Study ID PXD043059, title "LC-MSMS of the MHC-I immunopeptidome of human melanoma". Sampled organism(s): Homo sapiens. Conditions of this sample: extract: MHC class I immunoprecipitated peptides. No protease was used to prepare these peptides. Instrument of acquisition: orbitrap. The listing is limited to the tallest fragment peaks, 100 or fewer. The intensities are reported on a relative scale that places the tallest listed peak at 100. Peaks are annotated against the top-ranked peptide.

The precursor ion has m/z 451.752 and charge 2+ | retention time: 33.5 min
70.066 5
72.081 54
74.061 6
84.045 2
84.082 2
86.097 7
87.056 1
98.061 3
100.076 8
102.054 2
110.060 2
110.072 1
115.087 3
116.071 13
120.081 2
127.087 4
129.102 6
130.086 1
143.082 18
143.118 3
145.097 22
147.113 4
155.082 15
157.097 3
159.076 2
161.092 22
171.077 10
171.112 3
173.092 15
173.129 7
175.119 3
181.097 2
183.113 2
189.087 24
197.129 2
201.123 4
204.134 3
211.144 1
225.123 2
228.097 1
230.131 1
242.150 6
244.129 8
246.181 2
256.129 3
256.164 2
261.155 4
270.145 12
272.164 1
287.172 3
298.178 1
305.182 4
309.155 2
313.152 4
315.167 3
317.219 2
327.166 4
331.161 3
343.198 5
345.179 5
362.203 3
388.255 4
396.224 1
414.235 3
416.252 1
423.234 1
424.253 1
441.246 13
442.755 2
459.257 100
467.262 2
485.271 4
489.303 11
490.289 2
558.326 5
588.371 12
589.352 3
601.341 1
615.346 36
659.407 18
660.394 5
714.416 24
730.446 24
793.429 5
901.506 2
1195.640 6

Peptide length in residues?
The peptide is 10 residues long.

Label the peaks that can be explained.
m/z 147.113: y1 +K
m/z 204.134: y2 +G
m/z 305.182: y3 +T
m/z 362.203: y4 +G
m/z 459.257: y5 +P
m/z 230.131: y5 2+
m/z 558.326: y6 +V
m/z 615.346: y7 +G
m/z 714.416: y8 +V
m/z 189.087: b2 +ST
m/z 345.179: b4 +VG
m/z 129.102: y1-H2O
m/z 130.086: y1-NH3
m/z 287.172: y3-H2O
m/z 441.246: y5-H2O
m/z 171.077: b2-H2O
m/z 270.145: b3-H2O
m/z 327.166: b4-H2O
m/z 161.092: a2
m/z 127.087: int(PG-CO)
m/z 155.082: int(PG)
m/z 157.097: int(VG)
m/z 159.076: int(GT)
m/z 173.129: int(TV-CO)
m/z 183.113: int(TV-H2O)
m/z 197.129: int(VP)
m/z 201.123: int(TV)
m/z 256.129: int(PGT)
m/z 256.164: int(VGV)
m/z 313.152: int(PGTG)
m/z 70.066: P immonium
m/z 72.081: V immonium
m/z 74.061: T immonium
m/z 84.082: K-NH3 immonium

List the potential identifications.
STVGVPGTGK
ID confidence: near certain, 99%
Probable co-eluting peptide: ATAAVTAAVK, 2+, precursor 451.77. Ions: b2 173.092, b3 244.129, y2 246.181, b4 315.167, y3 317.219, y4 388.255, b5 414.235, y5 489.303, y6 588.371, y7 659.407, y8 730.446